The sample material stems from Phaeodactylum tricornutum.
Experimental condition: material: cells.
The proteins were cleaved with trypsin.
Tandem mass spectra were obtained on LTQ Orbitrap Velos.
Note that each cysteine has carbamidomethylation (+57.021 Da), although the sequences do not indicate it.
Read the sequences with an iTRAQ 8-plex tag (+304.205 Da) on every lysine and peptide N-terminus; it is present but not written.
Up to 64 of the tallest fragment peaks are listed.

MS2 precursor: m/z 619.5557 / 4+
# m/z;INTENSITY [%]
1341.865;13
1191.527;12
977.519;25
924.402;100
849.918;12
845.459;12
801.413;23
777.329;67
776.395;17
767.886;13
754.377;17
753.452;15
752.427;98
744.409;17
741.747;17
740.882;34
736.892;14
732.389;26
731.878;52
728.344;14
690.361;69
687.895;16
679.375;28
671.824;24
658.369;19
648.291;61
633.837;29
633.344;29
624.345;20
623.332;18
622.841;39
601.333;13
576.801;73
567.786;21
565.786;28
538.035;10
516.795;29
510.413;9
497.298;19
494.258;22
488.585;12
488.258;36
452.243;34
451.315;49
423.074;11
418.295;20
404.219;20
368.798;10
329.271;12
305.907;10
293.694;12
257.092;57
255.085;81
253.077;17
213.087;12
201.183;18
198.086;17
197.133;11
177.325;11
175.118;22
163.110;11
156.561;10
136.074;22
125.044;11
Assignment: IRDTM[+15.9949]NTLNTAFEEDTQR
Probability correct: 99%
Elemental formula: C95[13C]7H167N30[15N]O38S
Intensity explained: 36%
Protein match: Uncharacterized protein (PHATRDRAFT_33928, B7FU92)
Taxon: Phaeodactylum tricornutum
Neutral mass: 2474.194 Da
Residues the ladder does not order: R2-T7, E14-D15, T16-Q17
Annotated peaks:
175.118 y1
404.219 y3
418.295 b1
567.786 b7-H2O(2+)
576.801 b7(2+)
624.345 b8-H2O(2+)
633.344 b8(2+)
648.291 y5
690.361 b9(2+)
731.878 b10-H2O(2+)
740.882 b10(2+)
767.886 b11-NH3(2+)
776.395 b11(2+)
777.329 y6
924.402 y7